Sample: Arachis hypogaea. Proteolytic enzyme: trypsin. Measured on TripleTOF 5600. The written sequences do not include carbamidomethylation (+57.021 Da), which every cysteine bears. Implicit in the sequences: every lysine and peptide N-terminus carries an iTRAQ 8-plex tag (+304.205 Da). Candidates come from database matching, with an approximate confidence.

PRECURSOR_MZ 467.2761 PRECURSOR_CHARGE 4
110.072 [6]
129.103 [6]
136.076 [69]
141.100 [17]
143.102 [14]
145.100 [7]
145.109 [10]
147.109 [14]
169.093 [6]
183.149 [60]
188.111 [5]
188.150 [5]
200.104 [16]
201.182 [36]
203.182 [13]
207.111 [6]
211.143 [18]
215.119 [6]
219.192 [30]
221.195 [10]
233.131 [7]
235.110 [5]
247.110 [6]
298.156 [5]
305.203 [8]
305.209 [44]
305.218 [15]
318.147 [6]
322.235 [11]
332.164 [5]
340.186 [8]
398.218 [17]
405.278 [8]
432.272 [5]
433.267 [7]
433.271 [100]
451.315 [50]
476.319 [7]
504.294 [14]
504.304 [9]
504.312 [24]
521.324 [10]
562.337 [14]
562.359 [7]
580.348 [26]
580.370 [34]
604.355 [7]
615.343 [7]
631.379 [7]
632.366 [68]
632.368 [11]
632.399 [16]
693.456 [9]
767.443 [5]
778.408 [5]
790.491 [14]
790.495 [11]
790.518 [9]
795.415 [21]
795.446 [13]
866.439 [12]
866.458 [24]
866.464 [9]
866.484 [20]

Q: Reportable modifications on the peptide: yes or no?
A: No.

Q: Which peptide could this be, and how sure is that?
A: QAQYAPLPIEK
Match confidence: 0.99
Competing matches: nothing close

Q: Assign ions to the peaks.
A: 136.076 [imm(Y)] | 183.149 [int PL-CO] | 200.104 [int AQ] | 211.143 [int PL] | 340.186 [int PIE] | 405.278 [a1] | 433.271 [b1] | 451.315 [y1] | 476.319 [a2] | 504.312 [b2] | 562.359 [y2-H2O] | 580.370 [y2] | 615.343 [b3-NH3] | 632.366 [b3] | 693.456 [y3] | 778.408 [b4-NH3] | 790.495 [y4] | 795.415 [b4] | 866.464 [b5]

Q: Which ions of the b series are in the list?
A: b1, b2, b3, b4 and b5.

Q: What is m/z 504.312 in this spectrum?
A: Ion: b2. m/z: 504.312. Corresponds to the first 2 residues (QA), charge 1+.

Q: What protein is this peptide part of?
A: ATP synthase subunit alpha (atp1, A0A8F2YUP9), residues 433 to 443.

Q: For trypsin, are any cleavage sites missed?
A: It has none.